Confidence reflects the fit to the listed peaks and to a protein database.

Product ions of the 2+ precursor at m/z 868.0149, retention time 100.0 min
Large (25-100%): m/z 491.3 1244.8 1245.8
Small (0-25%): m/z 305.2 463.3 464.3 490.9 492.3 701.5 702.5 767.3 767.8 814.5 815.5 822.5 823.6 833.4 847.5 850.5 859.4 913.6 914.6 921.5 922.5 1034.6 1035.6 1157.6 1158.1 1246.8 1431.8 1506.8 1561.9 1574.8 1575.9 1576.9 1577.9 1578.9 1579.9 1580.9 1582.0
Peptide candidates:
1. [TMTpro]-WPILVGGSGLYIR | 90%
Mods: a TMTpro tag on the N-terminus
Formula: C77[13C]7H132N18[15N]2O19
Monoisotopic mass: 1734.0153 Da
Precursor error: -0.0 ppm
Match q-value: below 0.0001
Measured neutral mass: 1734.015 Da
Residues the ladder does not order: P2-I3, G6-R13
What each peak is: {"822.5": "y(8)", "921.5": "y(9)", "1034.6": "y(10)", "1244.8": "y(12)", "491.3": "b(1)", "701.5": "b(3)", "814.5": "b(4)", "913.6": "b(5)", "463.3": "a(1)", "492.3": "b(1) iso1", "815.5": "b(4) iso1", "914.6": "b(5) iso1"}

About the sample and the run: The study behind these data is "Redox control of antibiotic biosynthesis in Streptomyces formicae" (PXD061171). The sample originates from Streptomyces formicae. Recorded for this sample: material: whole-cell biomass; medium: SFM agar; time: 5 days growth. Protein digestion was performed with trypsin. How were the spectra acquired? On Orbitrap Eclipse, using CID. Fragment masses are of low resolution, good to about 0.5 m/z.